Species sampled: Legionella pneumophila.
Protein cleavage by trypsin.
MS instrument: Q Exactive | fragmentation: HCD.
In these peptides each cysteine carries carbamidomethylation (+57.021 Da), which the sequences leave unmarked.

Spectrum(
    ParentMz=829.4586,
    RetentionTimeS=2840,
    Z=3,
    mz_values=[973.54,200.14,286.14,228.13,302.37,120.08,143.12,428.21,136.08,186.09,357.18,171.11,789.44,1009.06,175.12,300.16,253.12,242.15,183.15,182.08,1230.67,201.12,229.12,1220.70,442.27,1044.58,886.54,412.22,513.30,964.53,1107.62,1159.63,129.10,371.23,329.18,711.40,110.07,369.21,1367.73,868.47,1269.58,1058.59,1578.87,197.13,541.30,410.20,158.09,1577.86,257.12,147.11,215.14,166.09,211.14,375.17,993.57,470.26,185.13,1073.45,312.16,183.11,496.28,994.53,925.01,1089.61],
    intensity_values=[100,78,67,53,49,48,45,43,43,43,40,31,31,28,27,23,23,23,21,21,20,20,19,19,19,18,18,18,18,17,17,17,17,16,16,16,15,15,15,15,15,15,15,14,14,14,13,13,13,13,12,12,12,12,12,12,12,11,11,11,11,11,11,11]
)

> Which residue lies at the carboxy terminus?
The residue is arginine (R).

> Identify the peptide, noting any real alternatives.
GIDLAAPIGTPIHATGDGVITIIDR
Est. probability: 99%
Alternatives: n/a

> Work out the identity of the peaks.
175.12 y1; 886.54 y8; 1058.59 y10; 1159.63 y11; 1230.67 y12; 1367.73 y13; 1577.86 y15; 789.44 y15++; 868.47 y17++; 925.01 y18++; 973.54 y19++; 1009.06 y20++; 1044.58 y21++; 171.11 b2; 286.14 b3; 470.26 b5; 541.30 b6; 158.09 y1-NH3; 964.53 y19-H2O++; 143.12 a2; 442.27 a5; 513.30 a6; 300.16 internal-DLA; 369.21 internal-PIGT; 371.23 internal-GVIT; 110.07 immonium H; 1578.87 y15 isotope

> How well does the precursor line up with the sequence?
The expected m/z is 829.4586, making the error 0.0 ppm.